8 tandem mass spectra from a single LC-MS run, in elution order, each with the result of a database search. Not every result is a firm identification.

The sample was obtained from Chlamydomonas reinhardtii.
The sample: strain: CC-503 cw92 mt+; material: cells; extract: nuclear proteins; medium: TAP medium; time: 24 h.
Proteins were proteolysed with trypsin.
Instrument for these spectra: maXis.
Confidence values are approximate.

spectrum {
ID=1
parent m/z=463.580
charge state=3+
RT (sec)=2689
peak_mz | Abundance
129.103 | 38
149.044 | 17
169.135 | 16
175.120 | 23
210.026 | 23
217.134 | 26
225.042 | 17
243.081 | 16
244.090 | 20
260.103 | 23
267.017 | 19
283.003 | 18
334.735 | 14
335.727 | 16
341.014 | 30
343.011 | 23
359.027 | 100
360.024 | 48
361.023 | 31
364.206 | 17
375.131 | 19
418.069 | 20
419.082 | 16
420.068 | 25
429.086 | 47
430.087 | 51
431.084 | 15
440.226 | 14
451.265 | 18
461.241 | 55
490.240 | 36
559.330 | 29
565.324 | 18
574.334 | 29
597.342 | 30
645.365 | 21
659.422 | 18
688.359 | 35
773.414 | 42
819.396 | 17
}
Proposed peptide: MQDLKQALNATR (almost certain)
Molecular formula: C57H101N19O19S
Species: Chlamydomonas reinhardtii
Ions assigned:
mz,ion
175.120,y1
243.081,b2-NH3
260.103,b2
375.131,b3
451.265,y8++
461.241,y4
565.324,y10++
574.334,y5
645.365,y6
773.414,y7

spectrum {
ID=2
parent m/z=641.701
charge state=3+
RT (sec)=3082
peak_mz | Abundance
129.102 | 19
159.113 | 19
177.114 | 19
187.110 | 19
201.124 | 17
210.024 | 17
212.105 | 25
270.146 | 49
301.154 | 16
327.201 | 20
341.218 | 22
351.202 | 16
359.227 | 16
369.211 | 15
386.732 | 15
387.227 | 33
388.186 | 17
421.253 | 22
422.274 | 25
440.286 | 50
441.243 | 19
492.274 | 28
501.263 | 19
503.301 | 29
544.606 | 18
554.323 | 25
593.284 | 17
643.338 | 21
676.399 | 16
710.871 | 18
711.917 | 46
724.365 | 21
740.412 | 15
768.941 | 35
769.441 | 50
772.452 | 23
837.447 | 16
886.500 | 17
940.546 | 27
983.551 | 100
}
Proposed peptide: LSSVNPTKLPGGPGGSTLIK (highly likely)
Molecular formula: C85H147N23O27
Species: Chlamydomonas reinhardtii
Ions assigned:
mz,ion
129.102,y1-H2O
201.124,b2
212.105,int. NP
270.146,b3-H2O
327.201,int. PTK
359.227,a4
369.211,b4-H2O
386.732,y8++
387.227,b4
440.286,int. PTKL
441.243,int. NPTK
492.274,y11++
501.263,b5
711.917,y15++
768.941,y16++
769.441,y16++ 13C
772.452,y8
886.500,y10
940.546,b9
983.551,y11

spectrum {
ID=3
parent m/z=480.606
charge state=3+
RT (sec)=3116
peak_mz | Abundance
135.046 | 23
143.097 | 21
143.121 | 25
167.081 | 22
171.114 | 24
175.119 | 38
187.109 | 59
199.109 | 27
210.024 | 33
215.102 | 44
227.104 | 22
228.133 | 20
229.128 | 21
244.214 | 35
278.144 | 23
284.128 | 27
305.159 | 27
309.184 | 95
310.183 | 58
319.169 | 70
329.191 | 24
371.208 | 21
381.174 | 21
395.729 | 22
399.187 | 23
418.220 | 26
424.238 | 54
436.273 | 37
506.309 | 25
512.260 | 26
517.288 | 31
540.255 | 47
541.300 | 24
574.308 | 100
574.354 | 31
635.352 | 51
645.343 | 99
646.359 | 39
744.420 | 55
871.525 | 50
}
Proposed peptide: GLPEATPSLKDLAK (about even)
Ions assigned:
mz,ion
143.121,a2
171.114,b2
436.273,y8++
574.354,y5
635.352,y12++
871.525,y8

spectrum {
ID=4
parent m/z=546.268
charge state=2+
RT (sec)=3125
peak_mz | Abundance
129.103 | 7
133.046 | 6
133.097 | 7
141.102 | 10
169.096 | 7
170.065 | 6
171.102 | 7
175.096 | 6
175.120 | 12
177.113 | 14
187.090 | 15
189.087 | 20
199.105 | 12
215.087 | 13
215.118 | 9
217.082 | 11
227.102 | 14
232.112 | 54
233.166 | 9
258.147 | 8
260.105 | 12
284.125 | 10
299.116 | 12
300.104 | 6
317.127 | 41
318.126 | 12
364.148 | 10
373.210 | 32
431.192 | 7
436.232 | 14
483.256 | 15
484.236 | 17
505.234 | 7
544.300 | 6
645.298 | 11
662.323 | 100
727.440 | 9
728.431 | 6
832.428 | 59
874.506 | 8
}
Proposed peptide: C(+57.02)VGLPEGFGR (almost certain)
Molecular formula: C47H74N14O14S
Species: Chlamydomonas reinhardtii
Ions assigned:
mz,ion
175.120,y1
227.102,int. PE
232.112,a2
260.105,b2
284.125,int. PEG
299.116,b3-H2O
317.127,b3
431.192,int. PEGF
436.232,y4
645.298,y6-NH3
662.323,y6
832.428,y8

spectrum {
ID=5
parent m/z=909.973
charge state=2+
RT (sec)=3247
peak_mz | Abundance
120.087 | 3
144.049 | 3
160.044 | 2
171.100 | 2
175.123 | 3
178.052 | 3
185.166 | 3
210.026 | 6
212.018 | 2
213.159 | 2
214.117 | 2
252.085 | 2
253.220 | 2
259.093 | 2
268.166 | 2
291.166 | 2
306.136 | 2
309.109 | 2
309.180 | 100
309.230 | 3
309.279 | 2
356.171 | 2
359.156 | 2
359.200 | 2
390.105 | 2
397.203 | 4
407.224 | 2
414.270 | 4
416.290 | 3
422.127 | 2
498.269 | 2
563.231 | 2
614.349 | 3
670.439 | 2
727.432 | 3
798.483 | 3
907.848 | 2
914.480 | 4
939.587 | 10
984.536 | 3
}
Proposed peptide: LVVSEC(+57.02)FADEGPVLKR (highly likely)
Molecular formula: C80H131N21O25S
Species: Chlamydomonas reinhardtii
Ions assigned:
mz,ion
185.166,a2
213.159,b2
416.290,y3
798.483,y7
984.536,y9

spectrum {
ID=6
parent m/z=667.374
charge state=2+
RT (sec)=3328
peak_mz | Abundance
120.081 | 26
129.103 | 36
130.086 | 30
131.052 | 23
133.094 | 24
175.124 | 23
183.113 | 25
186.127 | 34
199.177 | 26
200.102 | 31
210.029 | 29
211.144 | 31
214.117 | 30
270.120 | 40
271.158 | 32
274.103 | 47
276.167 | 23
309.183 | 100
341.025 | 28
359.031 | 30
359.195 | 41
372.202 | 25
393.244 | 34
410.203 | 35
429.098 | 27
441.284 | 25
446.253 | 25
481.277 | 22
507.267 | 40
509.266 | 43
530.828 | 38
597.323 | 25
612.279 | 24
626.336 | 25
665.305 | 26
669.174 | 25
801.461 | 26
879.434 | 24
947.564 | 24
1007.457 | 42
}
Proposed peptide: ASDLKQALNVFK (highly likely)
Molecular formula: C60H100N16O18
Species: Chlamydomonas reinhardtii
Ions assigned:
mz,ion
120.081,immonium F
129.103,y1-H2O
130.086,y1-NH3
274.103,b3
393.244,y3
530.828,y9++
947.564,y8

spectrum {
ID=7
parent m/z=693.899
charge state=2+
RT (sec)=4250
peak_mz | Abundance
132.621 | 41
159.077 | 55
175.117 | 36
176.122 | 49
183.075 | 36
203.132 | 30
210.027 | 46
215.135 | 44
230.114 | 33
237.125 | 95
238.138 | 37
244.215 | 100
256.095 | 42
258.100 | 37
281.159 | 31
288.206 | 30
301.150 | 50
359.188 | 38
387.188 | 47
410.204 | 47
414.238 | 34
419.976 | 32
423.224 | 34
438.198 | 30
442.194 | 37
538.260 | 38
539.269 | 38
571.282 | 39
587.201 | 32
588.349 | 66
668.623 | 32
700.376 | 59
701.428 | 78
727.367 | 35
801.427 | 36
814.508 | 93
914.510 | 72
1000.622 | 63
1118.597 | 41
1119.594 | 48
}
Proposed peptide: ADSLSVLLTQAIR (almost certain)
Molecular formula: C60H107N17O20
Species: Chlamydomonas reinhardtii
Ions assigned:
mz,ion
159.077,a2
175.117,y1
256.095,b3-H2O
288.206,y2
301.150,int. TQA
387.188,b4
414.238,int. LTQA
588.349,y5
701.428,y6
814.508,y7
1000.622,y9

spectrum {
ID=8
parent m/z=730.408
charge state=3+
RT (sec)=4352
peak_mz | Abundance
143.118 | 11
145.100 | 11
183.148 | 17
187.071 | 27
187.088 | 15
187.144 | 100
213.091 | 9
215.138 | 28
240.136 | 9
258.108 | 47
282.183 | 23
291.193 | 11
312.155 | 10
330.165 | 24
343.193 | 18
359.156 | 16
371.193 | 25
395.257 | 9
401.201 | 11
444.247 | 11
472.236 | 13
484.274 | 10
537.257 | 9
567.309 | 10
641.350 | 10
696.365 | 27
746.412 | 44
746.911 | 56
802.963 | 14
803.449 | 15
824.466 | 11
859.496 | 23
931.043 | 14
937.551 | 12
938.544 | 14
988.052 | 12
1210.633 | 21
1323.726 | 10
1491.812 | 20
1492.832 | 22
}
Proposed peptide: TLDAALLPALSADLKGYLSTR (almost certain)
Molecular formula: C98H165N25O31
Species: Chlamydomonas reinhardtii
Ions assigned:
mz,ion
187.071,int. DA
187.144,a2
215.138,b2
258.108,int. DAA
282.183,int. LPA
312.155,b3-H2O
330.165,b3
371.193,int. LDAA
401.201,b4
444.247,a5
472.236,b5
567.309,b6-H2O
696.365,y6
746.412,y14++
746.911,y14++ 13C
802.963,y15++
824.466,y7
859.496,y16++
937.551,y8
988.052,y19++
1210.633,y11
1323.726,y12
1491.812,y14